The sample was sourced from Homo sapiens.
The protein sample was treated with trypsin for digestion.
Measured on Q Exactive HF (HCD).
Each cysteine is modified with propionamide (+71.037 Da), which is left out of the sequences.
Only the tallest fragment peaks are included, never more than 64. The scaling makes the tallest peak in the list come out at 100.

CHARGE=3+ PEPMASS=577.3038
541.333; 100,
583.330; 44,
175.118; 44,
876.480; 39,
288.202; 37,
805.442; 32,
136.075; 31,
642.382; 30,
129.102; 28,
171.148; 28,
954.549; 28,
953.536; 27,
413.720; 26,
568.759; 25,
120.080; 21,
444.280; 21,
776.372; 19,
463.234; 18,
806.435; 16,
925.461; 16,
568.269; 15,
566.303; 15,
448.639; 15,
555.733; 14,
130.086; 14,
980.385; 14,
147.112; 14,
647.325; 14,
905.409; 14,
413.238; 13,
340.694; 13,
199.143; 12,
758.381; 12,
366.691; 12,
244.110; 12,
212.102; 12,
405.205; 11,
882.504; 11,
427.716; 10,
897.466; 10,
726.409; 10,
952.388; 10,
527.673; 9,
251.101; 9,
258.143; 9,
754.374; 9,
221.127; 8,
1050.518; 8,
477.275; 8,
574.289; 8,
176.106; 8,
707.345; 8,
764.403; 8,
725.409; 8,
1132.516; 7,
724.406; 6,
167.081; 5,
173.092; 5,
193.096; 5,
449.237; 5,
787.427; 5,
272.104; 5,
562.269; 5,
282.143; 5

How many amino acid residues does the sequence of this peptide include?
A total of 15 residues.

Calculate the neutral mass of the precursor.
Mass (neutral) 1728.890 Da, computed as (m/z − 1.00728) × 3.

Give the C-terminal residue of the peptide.
It is lysine (K).

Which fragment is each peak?
y1 +K (147.112); y4 +PSL (444.280); y5 +P (541.333); y6 +T (642.382); y7 +Y (805.442); y8 +A (876.480); y9 +C (1050.518); y10^2 +P (574.289); b5 (583.330); b6^2 +P (340.694); b7^2 +C (427.716); b8 +A (925.461); b8^2 (463.234); y1-H2O (129.102); y1-NH3 (130.086); y7-H2O (787.427); b5-NH3 (566.303); a8 (897.466); internal PPS (282.143); imm(Y) (136.075)

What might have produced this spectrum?
SKRPNPCAYTPPSLK
Probability: 90%

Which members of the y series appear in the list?
y1, y4, y5, y6, y7, y8, y9 and y10.